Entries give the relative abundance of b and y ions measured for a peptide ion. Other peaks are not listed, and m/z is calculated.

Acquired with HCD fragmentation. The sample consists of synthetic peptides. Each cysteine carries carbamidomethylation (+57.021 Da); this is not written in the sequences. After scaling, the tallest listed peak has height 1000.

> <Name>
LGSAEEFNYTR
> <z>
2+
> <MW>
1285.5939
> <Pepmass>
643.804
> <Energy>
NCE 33
#ProductMz  INTENSITY  Annotation
171.113  490  b2
175.119  290  y1
258.145  340  b3
276.167  220  y2
329.182  60  b4
350.674  30  y5²⁺
439.230  240  y3
458.225  30  b5
479.717  10  y7²⁺
553.273  490  y4
587.267  20  b6
700.341  950  y5
829.384  1000  y6
958.427  1000  y7
1011.442  40  b9
1029.464  430  y8
1116.496  300  y9
1173.517  610  y10

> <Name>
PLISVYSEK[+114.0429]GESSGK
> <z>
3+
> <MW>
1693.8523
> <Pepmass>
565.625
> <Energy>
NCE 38
#ProductMz  INTENSITY  Annotation
147.113  170  y1
204.134  280  y2
211.144  850  b2
291.166  220  y3
324.228  200  b3
378.198  440  y4
403.704  40  y7²⁺
411.260  230  b4
507.241  140  y5
510.329  80  b5
511.741  30  y9²⁺
564.262  1000  y6
593.273  50  y10²⁺
673.392  40  b6
806.400  240  y7
889.467  20  b8
935.443  90  y8
1022.475  260  y9
1185.538  130  y10
1284.607  20  y11
1371.639  30  y12

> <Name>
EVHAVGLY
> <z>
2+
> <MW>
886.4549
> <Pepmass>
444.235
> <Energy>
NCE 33
#ProductMz  INTENSITY  Annotation
182.081  1000  y1
295.165  30  y2
366.177  440  b3
437.214  380  b4
536.283  150  b5
593.304  540  b6
706.388  100  b7

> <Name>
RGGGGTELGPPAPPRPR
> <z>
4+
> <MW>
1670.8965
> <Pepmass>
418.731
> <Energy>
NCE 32
#ProductMz  INTENSITY  Annotation
175.119  120  y1
264.161  20  y7³⁺
271.151  20  b3
272.172  50  y2
296.512  150  y8³⁺
311.693  370  y5²⁺
328.173  40  b4
347.211  70  y6²⁺
385.194  130  b5
395.738  720  y7²⁺
444.264  610  y8²⁺
472.775  830  y9²⁺
486.242  210  b6
525.326  60  y4
529.317  310  y10²⁺
593.838  30  y11²⁺
615.284  1000  b7
622.378  250  y5
693.415  80  y6
701.383  10  y14²⁺
728.369  30  b8
785.390  60  b9
790.468  230  y7

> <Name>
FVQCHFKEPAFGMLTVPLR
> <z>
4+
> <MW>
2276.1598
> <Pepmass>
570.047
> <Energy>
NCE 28
#ProductMz  INTENSITY  Annotation
175.119  90  y1
193.132  110  y3²⁺
242.666  10  y4²⁺
247.144  70  b2
288.203  20  y2
293.190  10  y5²⁺
349.732  40  y6²⁺
375.203  30  b3
385.256  1000  y3
474.231  30  b7²⁺
483.564  20  b12³⁺
484.324  330  y4
538.753  50  b8²⁺
585.372  950  y5
598.622  50  b15³⁺
622.798  50  b10²⁺
696.332  50  b11²⁺
698.456  230  y6
724.843  460  b12²⁺
790.363  590  b13²⁺
819.361  50  b6
829.496  20  y7
846.905  100  b14²⁺
886.518  20  y8
897.429  90  b15²⁺
947.456  20  b7
1076.498  40  b8

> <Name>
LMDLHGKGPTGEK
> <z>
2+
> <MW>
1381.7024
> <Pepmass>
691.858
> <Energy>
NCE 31
#ProductMz  INTENSITY  Annotation
147.113  200  y1
245.132  100  b2
333.177  200  y3
360.159  700  b3
455.741  400  y9²⁺
512.283  400  y10²⁺
569.796  400  y11²⁺
588.299  400  y6
610.302  300  b5
618.806  200  b12²⁺
635.316  300  y12²⁺
716.394  100  y7
773.415  1000  y8
795.418  100  b7
910.474  600  y9
1138.585  300  y11

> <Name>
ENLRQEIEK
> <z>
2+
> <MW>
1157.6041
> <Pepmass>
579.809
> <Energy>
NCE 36
#ProductMz  INTENSITY  Annotation
147.113  400  y1
244.093  70  b2
276.155  200  y2
385.693  50  b6²⁺
389.239  70  y3
513.278  100  b4
515.288  60  y8²⁺
518.282  10  y4
641.337  100  b5
646.341  40  y5
770.379  1000  b6
802.442  50  y6
883.463  420  b7
915.526  50  y7
1012.506  430  b8

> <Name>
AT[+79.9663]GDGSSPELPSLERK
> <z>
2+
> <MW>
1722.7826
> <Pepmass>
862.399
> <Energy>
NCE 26
#ProductMz  INTENSITY  Annotation
147.113  20  y1
303.214  110  y2
425.107  20  b4
432.257  40  y3
534.806  80  y9²⁺
632.373  60  y5
650.349  350  y12²⁺
656.192  30  b7
729.425  1000  y6
736.373  360  y14²⁺
789.346  50  b15²⁺
826.880  30  y15²⁺
842.509  220  y7
971.552  40  y8
995.372  40  b10
1068.605  810  y9
1155.637  220  y10
1242.669  70  y11
1299.690  100  y12

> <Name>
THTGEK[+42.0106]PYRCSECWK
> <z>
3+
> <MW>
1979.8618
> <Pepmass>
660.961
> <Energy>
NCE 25
#ProductMz  INTENSITY  Annotation
147.113  20  y1
239.114  350  b2
333.192  10  y2
340.162  50  b3
493.223  10  y3
643.276  60  y9²⁺
728.329  50  y10²⁺
744.830  10  b12²⁺
792.850  20  y11²⁺
821.361  270  y12²⁺
824.846  30  b13²⁺
871.885  1000  y13²⁺
917.885  30  b14²⁺